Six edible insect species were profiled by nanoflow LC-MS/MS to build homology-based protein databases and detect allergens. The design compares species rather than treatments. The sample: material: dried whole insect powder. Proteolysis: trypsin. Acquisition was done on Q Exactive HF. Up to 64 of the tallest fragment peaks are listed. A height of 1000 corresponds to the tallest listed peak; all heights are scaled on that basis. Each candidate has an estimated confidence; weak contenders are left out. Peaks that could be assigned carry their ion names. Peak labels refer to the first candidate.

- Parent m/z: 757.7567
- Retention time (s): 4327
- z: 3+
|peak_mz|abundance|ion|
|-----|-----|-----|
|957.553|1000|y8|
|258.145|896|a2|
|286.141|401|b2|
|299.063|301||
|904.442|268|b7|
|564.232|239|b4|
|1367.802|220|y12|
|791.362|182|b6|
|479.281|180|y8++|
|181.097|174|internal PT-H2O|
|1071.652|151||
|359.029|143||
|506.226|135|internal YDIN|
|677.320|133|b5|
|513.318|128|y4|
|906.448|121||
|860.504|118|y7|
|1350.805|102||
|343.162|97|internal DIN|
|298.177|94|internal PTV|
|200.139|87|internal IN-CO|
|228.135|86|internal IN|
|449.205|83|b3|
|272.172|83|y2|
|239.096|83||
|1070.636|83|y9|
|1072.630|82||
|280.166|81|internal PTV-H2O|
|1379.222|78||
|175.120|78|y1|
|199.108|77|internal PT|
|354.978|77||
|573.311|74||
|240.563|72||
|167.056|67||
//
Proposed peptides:
  [+57.0215]-DLYDINIPTVLPSFIQLPR, leaning, 70%
Precursor neutral mass: 2270.248 Da